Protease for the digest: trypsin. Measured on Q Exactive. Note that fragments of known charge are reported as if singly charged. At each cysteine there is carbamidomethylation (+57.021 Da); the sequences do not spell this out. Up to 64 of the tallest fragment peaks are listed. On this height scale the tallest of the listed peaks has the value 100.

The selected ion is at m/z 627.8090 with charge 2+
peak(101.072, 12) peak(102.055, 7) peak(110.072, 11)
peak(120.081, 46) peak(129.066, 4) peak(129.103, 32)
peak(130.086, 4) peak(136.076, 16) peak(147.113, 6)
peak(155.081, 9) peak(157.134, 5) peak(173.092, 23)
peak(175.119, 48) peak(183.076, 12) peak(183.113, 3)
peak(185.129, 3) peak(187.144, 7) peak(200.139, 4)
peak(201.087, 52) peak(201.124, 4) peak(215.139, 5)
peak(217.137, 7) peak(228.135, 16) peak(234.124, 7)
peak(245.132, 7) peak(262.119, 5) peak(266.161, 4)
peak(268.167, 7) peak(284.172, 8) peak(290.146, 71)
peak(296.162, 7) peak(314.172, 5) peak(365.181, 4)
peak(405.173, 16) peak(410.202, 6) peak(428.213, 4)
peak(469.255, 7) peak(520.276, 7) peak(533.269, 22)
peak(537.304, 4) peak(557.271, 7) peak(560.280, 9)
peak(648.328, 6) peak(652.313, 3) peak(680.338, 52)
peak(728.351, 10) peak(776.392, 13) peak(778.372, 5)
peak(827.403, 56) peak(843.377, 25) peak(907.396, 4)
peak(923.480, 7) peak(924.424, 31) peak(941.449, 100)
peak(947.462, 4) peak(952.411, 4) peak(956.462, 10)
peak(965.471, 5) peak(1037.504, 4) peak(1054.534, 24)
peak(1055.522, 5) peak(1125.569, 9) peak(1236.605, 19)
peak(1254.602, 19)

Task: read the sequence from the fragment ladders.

Precursor (2+) at m/z 627.8090: neutral mass 1253.603 Da.

Here is the y series, read from the C-terminus and starting from water plus a proton (19.018):
y1 175.119: +156.101 = R
y2 290.146: +115.027 = D
y3 405.173: +115.027 = D
y4 533.269: +128.096 = K
y5 680.338: +147.069 = F
y6 827.403: +147.065 = F
y7 941.449: +114.046 = N
y8 1054.534: +113.085 = L/I
y9 1125.569: +71.035 = A
How far from the last y ion to MH+? 129.04 = E

In the b series, reading runs from the N-terminus and begins at a proton (1.007):
b2 201.087: +200.080 = perhaps A + E (order unknown)
b3 314.172: +113.085 = L/I
b4 428.213: +114.041 = N
b 965.471: +537.258 = a gap of unknown composition
From: last b ion; to: whole peptide (MH+ - H2O); difference: 271.13 = perhaps D + R (order unknown)

The peptide comes out as EAINFFKDDR, calculated mass 1253.604 Da. The masses do not tell L from I, so that choice is not read from the ladders.

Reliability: confident
Marked peaks: [(175.119, "y1"), (290.146, "y2"), (405.173, "y3"), (533.269, "y4"), (680.338, "y5"), (827.403, "y6"), (941.449, "y7"), (1054.534, "y8"), (1125.569, "y9"), (201.087, "b2"), (314.172, "b3"), (428.213, "b4"), (965.471, "b8"), (924.424, "y7-NH3"), (1037.504, "y8-NH3"), (183.076, "b2-H2O"), (296.162, "b3-H2O"), (410.202, "b4-H2O"), (557.271, "b5-H2O"), (947.462, "b8-H2O"), (102.055, "a1"), (173.092, "a2"), (157.134, "int. AI-CO"), (185.129, "int. AI"), (200.139, "int. IN-CO"), (228.135, "int. IN"), (234.124, "int. NF-CO"), (262.119, "int. NF"), (120.081, "Imm-F")]